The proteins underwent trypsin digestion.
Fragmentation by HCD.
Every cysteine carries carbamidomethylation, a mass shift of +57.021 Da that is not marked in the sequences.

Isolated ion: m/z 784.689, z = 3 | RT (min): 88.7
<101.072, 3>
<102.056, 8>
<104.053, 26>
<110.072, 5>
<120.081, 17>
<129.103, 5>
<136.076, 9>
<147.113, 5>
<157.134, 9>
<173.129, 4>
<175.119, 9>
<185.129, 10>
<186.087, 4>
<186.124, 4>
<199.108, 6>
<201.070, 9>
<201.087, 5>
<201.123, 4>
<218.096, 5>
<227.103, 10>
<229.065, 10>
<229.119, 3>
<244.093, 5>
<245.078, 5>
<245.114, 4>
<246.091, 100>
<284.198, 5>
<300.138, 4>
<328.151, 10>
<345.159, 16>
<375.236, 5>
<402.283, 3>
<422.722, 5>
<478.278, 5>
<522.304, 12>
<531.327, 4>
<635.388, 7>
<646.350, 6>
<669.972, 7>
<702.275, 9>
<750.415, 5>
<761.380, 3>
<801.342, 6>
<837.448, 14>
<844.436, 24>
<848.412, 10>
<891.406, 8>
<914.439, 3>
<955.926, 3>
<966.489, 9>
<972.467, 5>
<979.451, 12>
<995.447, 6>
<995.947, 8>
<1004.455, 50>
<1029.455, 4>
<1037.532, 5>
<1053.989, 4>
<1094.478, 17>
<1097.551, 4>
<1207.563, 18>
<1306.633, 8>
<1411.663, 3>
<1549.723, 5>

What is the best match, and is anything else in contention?
MNVPETMNEVLDMSDDEVRK
Confidence in the match: near certain, 99%

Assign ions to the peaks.
246.091 [b2] | 1004.455 [y17++] | 104.053 [immonium M] | 1207.563 [y10] | 1094.478 [y9] | 345.159 [b3] | 979.451 [y8] | 848.412 [y7] | 227.103 [internal PE] | 229.065 [b2-NH3] | 328.151 [internal PET] | 702.275 [internal PETMNE] | 1306.633 [y11] | 102.056 [immonium E] | 995.947 [y17-NH3++] | 891.406 [y15++] | 669.972 [y17+++] | 646.350 [y5] | 199.108 [internal PE-CO] | 995.447 [y17-H2O++] | 129.103 [y1-H2O] | 244.093 [internal NE] | 245.078 [internal DE] | 218.096 [a2] | 1549.723 [y13] | 147.113 [y1] | 1053.989 [y18++] | 531.327 [y4] | 201.123 [internal EV-CO] | 955.926 [y16++] | 761.380 [y6] | 402.283 [y3] | 229.119 [internal EV]